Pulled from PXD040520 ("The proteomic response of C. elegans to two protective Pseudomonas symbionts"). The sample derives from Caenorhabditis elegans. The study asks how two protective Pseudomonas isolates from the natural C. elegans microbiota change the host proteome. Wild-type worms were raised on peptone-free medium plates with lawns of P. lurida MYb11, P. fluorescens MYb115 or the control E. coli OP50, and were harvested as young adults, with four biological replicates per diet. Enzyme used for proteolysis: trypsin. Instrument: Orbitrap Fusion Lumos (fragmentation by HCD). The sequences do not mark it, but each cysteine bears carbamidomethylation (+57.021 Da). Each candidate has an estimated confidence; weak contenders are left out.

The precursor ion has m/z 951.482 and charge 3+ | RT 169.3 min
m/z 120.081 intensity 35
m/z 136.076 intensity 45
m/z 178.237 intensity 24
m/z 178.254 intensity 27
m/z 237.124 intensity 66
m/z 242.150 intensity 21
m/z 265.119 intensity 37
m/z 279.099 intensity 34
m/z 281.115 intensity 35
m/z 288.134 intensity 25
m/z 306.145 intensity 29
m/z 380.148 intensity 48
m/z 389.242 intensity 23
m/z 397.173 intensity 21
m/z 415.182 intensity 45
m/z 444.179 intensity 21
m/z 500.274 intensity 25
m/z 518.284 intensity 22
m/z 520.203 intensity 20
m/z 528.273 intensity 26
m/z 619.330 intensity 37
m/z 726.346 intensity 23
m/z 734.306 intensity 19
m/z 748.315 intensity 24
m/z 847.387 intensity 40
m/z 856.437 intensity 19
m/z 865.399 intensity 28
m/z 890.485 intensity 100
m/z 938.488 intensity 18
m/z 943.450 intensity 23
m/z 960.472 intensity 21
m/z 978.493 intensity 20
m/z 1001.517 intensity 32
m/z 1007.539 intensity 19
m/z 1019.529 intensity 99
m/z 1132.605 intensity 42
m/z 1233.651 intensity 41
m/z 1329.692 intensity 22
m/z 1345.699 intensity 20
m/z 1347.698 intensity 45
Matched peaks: 136.076 -> imm(Y), 237.124 -> int. YT-CO, 265.119 -> int. YT, 279.099 -> int. DY, 380.148 -> int. DYT, 389.242 -> y3, 415.182 -> int. PTSE, 500.274 -> y4-H2O, 518.284 -> y4, 619.330 -> y5, 734.306 -> b7-H2O, 847.387 -> b8-H2O, 865.399 -> b8, 890.485 -> y8, 960.472 -> b9-H2O, 978.493 -> b9, 1001.517 -> y9-H2O, 1019.529 -> y9, 1132.605 -> y10, 1233.651 -> y11, 1329.692 -> y12-H2O, 1347.698 -> y12
Best hit: VDTGDYTILPTSELNTLEGTLTELEK
Confidence: 90%
Mods: none
Formula: C124H202N28O48
Calculated mass: 2851.4226 Da
Intensity explained: 67%
Bonds covered: 10 of 25
Taxon: Caenorhabditis elegans
Observed mass: 2851.424 Da
Order taken from the database: V1-I8, P10-L14, G19-L21, L24-K26